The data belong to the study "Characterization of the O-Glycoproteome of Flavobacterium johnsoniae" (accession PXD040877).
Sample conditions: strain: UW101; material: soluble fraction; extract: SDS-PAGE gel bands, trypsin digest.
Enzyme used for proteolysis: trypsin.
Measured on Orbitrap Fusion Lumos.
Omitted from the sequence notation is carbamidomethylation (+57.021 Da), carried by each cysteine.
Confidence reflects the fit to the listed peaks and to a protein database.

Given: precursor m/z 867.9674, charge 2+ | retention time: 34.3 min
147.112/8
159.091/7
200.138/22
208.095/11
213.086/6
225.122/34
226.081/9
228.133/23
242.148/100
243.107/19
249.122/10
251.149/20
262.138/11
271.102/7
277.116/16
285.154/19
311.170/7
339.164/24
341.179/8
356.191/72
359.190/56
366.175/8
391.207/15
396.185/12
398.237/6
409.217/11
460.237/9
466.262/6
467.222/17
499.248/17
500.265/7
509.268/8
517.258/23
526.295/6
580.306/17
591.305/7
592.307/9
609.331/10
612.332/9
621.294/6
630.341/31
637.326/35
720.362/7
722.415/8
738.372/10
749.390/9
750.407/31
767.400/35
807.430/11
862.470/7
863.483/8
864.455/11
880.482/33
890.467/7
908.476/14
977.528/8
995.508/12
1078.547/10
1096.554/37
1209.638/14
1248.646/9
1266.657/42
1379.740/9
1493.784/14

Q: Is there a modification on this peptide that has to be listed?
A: No, nothing to report.

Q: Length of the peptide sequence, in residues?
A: The peptide has 16 residues.

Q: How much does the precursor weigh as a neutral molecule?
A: 1733.920 Da, i.e. (m/z − 1.00728) × 2.

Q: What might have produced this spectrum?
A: LQNLGITDIHLGTPDK
Probability correct: 99%
Alternatives: -

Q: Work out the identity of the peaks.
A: 147.112 is y1+; 200.138 is internal-NL-CO; 213.086 is internal-PD; 225.122 is b2-NH3+; 228.133 is internal-NL; 242.148 is b2+; 243.107 is internal-QN; 251.149 is internal-IH; 262.138 is y2+; 285.154 is internal-NLG; 339.164 is b3-NH3+; 341.179 is y3-H2O+; 356.191 is b3+; 359.190 is y3+; 366.175 is internal-DIH; 398.237 is internal-NLGI; 409.217 is internal-HLGT; 460.237 is y4+; 467.222 is internal-TDIH; 499.248 is y5-H2O+; 509.268 is b5-NH3+; 517.258 is y5+; 526.295 is b5+; 612.332 is y6-H2O+; 630.341 is y6+; 722.415 is b7-H2O+; 749.390 is y7-H2O+; 767.400 is y7+; 862.470 is y8-H2O+; 880.482 is y8+; 995.508 is y9+; 1078.547 is y10-H2O+; 1096.554 is y10+; 1209.638 is y11+; 1248.646 is y12-H2O+; 1266.657 is y12+; 1379.740 is y13+; 1493.784 is y14+

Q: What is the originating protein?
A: 3-deoxy-D-manno-octulosonate 8-phosphate phosphatase, YrbI family (Fjoh_2953, A5FFP2), residues 73 to 88.

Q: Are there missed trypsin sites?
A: No.